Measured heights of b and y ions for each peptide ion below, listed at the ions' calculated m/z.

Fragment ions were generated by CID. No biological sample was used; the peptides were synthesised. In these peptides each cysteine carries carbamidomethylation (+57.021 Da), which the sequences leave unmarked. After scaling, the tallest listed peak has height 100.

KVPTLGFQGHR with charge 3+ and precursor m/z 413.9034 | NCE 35
156.593, Intensität 1 [y2++]
163.115, Intensität 1 [b3++]
175.119, Intensität 2 [y1]
185.103, Intensität 1 [y3++]
228.171, Intensität 4 [b2]
249.133, Intensität 1 [y4++]
270.181, Intensität 14 [b5++]
298.692, Intensität 1 [b6++]
312.178, Intensität 2 [y2]
322.667, Intensität 2 [y5++]
325.223, Intensität 1 [b3]
351.178, Intensität 3 [y6++]
369.199, Intensität 8 [y3]
372.226, Intensität 1 [b7++]
407.720, Intensität 6 [y7++]
426.271, Intensität 1 [b4]
436.255, Intensität 1 [b8++]
458.243, Intensität 1 [y8++]
464.766, Intensität 1 [b9++]
497.258, Intensität 8 [y4]
506.770, Intensität 100 [y9++]
533.296, Intensität 1 [b10++]
539.355, Intensität 4 [b5]
556.304, Intensität 19 [y10++]
596.377, Intensität 4 [b6]
644.326, Intensität 2 [y5]
701.348, Intensität 4 [y6]
743.445, Intensität 1 [b7]
814.432, Intensität 1 [y7]
871.504, Intensität 1 [b8]
915.480, Intensität 1 [y8]
928.525, Intensität 1 [b9]

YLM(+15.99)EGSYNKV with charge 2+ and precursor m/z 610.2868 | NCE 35
246.181, Intensität 11 [y2]
277.155, Intensität 31 [b2]
334.174, Intensität 4 [y6++]
360.224, Intensität 17 [y3]
398.695, Intensität 1 [y7++]
424.190, Intensität 35 [b3]
472.213, Intensität 40 [y8++]
523.287, Intensität 18 [y4]
528.755, Intensität 14 [y9++]
551.747, Intensität 48 [b9++]
553.233, Intensität 29 [b4]
610.254, Intensität 1 [b5]
610.320, Intensität 1 [y5]
667.341, Intensität 46 [y6]
697.286, Intensität 33 [b6]
796.384, Intensität 59 [y7]
860.349, Intensität 15 [b7]
943.419, Intensität 100 [y8]
974.392, Intensität 41 [b8]
1056.503, Intensität 4 [y9]
1102.487, Intensität 8 [b9]

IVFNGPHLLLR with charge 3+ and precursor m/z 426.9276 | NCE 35
175.119, Intensität 1 [y1]
201.147, Intensität 1 [y3++]
213.160, Intensität 8 [b2]
288.203, Intensität 1 [y2]
326.219, Intensität 1 [y5++]
360.228, Intensität 1 [b3]
374.745, Intensität 1 [y6++]
383.206, Intensität 1 [b7++]
401.287, Intensität 1 [y3]
403.256, Intensität 2 [y7++]
460.277, Intensität 2 [y8++]
474.271, Intensität 1 [b4]
514.371, Intensität 1 [y4]
531.293, Intensität 1 [b5]
533.811, Intensität 100 [y9++]
552.832, Intensität 1 [b10++]
583.346, Intensität 16 [y10++]
628.345, Intensität 1 [b6]
651.430, Intensität 1 [y5]
748.483, Intensität 1 [y6]
765.404, Intensität 1 [b7]
805.504, Intensität 1 [y7]
878.488, Intensität 1 [b8]
919.547, Intensität 1 [y8]
991.572, Intensität 1 [b9]

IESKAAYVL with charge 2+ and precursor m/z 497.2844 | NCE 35
231.170, Intensität 16 [y2]
243.134, Intensität 38 [b2]
265.153, Intensität 1 [b5++]
300.671, Intensität 1 [b6++]
330.166, Intensität 2 [b3]
376.221, Intensität 1 [y7++]
382.203, Intensität 5 [b7++]
394.234, Intensität 9 [y3]
431.737, Intensität 92 [b8++]
458.261, Intensität 4 [b4]
465.271, Intensität 2 [y4]
529.298, Intensität 3 [b5]
536.308, Intensität 1 [y5]
600.335, Intensität 18 [b6]
664.403, Intensität 3 [y6]
751.435, Intensität 100 [y7]
763.398, Intensität 41 [b7]
862.467, Intensität 78 [b8]
880.477, Intensität 8 [y8]

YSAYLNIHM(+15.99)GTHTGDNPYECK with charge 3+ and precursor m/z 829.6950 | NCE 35
251.103, Intensität 2 [b2]
300.128, Intensität 2 [y4++]
307.143, Intensität 9 [y2]
322.140, Intensität 9 [b3]
348.655, Intensität 2 [y5++]
405.676, Intensität 1 [y6++]
436.186, Intensität 3 [y3]
463.190, Intensität 1 [y7++]
481.740, Intensität 3 [b8++]
485.203, Intensität 8 [b4]
491.700, Intensität 2 [y8++]
555.258, Intensität 3 [b9++]
583.769, Intensität 4 [b10++]
598.287, Intensität 5 [b5]
599.249, Intensität 7 [y4]
610.754, Intensität 3 [y10++]
634.292, Intensität 3 [b11++]
689.788, Intensität 10 [y12++]
696.302, Intensität 13 [y5]
702.822, Intensität 9 [b12++]
712.330, Intensität 5 [b6]
753.346, Intensität 13 [b13++]
763.306, Intensität 24 [y13++]
781.856, Intensität 5 [b14++]
810.345, Intensität 30 [y6]
888.377, Intensität 27 [y15++]
896.391, Intensität 15 [b16++]
925.372, Intensität 3 [y7]
944.918, Intensität 3 [b17++]
945.399, Intensität 63 [y16++]
962.473, Intensität 9 [b8]
982.393, Intensität 22 [y8]
1001.941, Intensität 100 [y17++]
1026.449, Intensität 6 [b18++]
1083.441, Intensität 71 [y9]
1083.473, Intensität 71 [y18++]
1090.971, Intensität 35 [b19++]
1109.508, Intensität 17 [b9]
1118.991, Intensität 35 [y19++]
1162.507, Intensität 15 [y20++]
1166.530, Intensität 1 [b10]
1170.986, Intensität 13 [b20++]
1220.500, Intensität 5 [y10]
1267.578, Intensität 5 [b11]
1321.548, Intensität 2 [y11]
1378.569, Intensität 5 [y12]
1404.636, Intensität 1 [b12]
1525.605, Intensität 3 [y13]
1562.706, Intensität 1 [b14]
1677.733, Intensität 1 [b15]
1791.776, Intensität 1 [b16]